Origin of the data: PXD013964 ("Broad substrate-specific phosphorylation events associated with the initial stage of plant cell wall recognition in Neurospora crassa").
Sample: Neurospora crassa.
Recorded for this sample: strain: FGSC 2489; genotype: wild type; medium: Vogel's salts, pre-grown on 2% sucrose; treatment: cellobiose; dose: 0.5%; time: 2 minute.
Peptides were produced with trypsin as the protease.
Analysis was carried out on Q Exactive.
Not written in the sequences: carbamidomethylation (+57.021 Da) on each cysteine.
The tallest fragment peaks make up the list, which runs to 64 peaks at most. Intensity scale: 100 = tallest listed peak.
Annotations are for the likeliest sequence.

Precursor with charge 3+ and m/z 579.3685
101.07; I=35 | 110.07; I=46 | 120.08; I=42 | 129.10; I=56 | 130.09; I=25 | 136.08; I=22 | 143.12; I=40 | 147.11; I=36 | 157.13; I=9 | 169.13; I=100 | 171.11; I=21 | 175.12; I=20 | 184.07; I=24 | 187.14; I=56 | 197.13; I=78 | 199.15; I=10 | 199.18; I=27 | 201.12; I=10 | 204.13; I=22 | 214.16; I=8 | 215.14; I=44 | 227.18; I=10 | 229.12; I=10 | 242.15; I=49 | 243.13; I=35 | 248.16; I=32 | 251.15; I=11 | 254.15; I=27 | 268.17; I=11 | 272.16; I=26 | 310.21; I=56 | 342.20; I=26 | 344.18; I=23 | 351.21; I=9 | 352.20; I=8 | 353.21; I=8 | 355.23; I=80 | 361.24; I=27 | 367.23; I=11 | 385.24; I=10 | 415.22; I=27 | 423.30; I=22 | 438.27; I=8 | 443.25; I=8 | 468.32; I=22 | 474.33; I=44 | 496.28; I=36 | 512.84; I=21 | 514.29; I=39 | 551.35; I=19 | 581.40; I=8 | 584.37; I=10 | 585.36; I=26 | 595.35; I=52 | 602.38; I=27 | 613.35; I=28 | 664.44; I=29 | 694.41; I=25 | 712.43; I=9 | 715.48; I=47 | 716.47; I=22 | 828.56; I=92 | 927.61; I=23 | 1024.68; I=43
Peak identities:
- y1 +K, 147.11
- y2 +T, 248.16
- y3 +L, 361.24
- y4 +L, 474.33
- y5 +Q, 602.38
- y6 +L, 715.48
- y7 +L, 828.56
- y8 +V, 927.61
- y9 +P, 1024.68
- y9++, 512.84
- b2 +VA, 171.11
- b3 +T, 272.16
- b4 +L, 385.24
- b5 +E, 514.29
- b6 +V, 613.35
- b7 +V, 712.43
- y1-H2O, 129.10
- y1-NH3, 130.09
- y5-H2O, 584.37
- y5-NH3, 585.36
- b3-H2O, 254.15
- b4-H2O, 367.23
- b5-H2O, 496.28
- b6-H2O, 595.35
- b7-H2O, 694.41
- a2, 143.12
- VP-CO internal, 169.13
- TL-CO internal, 187.14
- VP internal, 197.13
- VV internal, 199.15
- LL-CO internal, 199.18
- EV-CO internal, 201.12
- LQ-CO internal, 214.16
- TL internal, 215.14
- LL internal, 227.18
- EV internal, 229.12
- LQ internal, 242.15
- LE internal, 243.13
- PVL internal, 310.21
- LEV internal, 342.20
- TLE internal, 344.18
- LLQ internal, 355.23
- ATLE internal, 415.22
- PVLL internal, 423.30
- TLEV internal, 443.25
- LLQL internal, 468.32
- PVLLQ internal, 551.35
- PVLLQL internal, 664.44
- immonium Q, 101.07
Peptide call: VATLEVVPVLLQLLTK (prob. 0.99)
Chemical formula: C82H146N18O22
Calculated mass: 1735.0859 Da
Precursor mass error: -1.3 ppm
Explained intensity: 86%
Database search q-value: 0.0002
Species: Neurospora crassa